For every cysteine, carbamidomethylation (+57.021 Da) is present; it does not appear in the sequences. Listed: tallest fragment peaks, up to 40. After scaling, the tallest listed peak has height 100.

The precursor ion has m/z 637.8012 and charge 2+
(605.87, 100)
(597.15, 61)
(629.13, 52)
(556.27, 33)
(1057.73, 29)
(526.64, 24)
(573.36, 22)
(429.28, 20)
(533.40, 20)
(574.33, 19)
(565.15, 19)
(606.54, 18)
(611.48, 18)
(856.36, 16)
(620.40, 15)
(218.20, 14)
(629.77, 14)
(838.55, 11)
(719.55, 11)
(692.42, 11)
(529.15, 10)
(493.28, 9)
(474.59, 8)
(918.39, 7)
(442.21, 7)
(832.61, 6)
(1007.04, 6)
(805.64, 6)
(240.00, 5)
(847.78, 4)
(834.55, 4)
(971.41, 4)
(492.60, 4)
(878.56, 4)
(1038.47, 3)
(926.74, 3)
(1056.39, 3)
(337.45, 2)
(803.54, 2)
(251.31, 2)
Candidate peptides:
1. M(+15.99)ASLHYNHSAK, probability 0.99
Modified residues: oxidation on M1
Theoretical neutral mass: 1273.5874 Da
Cleavages seen: 5 of 10
Neutral mass: 1273.588 Da
Order not fixed by the main ion series: M1-A2, S3-L4, H5-Y6, H8-S9, A10-K11
Peak assignments: 218.20 (y2) | 442.21 (y4) | 556.27 (y5) | 856.36 (y7) | 1056.39 (y9) | 838.55 (y7-H2O) | 1038.47 (y9-H2O) | 529.15 (y9++ or b9++) | 719.55 (y6 or b6) | 629.13 (precursor-H2O++) | 629.77 (precursor-NH3++)

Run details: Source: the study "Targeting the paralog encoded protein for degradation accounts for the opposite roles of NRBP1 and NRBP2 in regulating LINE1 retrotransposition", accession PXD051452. Species: Homo sapiens. Sample details: strain: MCF-7; material: cells; extract: immunoprecipitate, in-gel trypsin digest. The proteins underwent trypsin digestion. The fragment scans are low resolution (about ±0.5 m/z).